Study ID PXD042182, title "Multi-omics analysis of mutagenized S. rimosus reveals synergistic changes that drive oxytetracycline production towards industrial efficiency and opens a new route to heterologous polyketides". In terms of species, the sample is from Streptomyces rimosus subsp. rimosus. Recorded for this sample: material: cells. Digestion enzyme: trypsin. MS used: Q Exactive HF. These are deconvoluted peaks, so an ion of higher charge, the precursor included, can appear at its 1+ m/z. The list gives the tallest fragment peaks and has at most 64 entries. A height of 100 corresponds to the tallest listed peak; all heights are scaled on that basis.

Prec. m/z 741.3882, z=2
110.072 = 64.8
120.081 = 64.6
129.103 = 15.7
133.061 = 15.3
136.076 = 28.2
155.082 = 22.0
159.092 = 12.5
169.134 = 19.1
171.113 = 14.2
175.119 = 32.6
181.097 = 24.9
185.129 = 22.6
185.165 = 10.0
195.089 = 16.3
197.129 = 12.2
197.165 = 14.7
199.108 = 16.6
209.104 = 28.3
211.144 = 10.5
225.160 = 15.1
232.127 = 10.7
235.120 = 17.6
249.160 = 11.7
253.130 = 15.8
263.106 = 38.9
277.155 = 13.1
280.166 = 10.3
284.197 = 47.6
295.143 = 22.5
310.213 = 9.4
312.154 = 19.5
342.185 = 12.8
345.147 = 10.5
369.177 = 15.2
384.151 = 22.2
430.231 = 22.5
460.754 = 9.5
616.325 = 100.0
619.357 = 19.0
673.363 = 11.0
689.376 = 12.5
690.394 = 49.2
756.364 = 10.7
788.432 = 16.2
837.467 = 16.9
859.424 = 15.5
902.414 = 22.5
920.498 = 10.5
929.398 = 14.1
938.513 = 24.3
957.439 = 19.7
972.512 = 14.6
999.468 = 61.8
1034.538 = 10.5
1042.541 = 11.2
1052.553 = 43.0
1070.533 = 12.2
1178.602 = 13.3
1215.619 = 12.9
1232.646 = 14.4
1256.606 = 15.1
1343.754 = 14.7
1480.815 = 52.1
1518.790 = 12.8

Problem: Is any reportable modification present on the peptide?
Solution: No modification to report.

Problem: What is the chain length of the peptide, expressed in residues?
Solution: The peptide has 14 residues.

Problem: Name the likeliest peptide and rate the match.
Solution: HAPSLLAFTNPTVN, 0.99

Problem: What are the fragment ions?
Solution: 110.07 immonium H, 120.08 immonium F, 133.06 y1, 209.10 b2, 232.13 y2, 430.23 y4, 460.75 b9-H2O++, 619.36 b6, 690.39 b7, 837.47 b8, 920.50 b9-H2O, 938.51 b9, 1034.54 b10-H2O, 1052.55 b10, 1232.65 b12-H2O

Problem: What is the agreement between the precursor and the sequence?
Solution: Expected m/z 741.3910; deviation -3.8 ppm.

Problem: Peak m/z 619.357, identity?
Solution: The peak at m/z 619.357 is b6: the first 6 residues (HAPSLL), charge 1+.

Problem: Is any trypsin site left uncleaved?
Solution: Zero.

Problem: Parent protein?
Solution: Glutamine synthetase (glnA3, A0ABY3Z7X3), residues 303 to 316.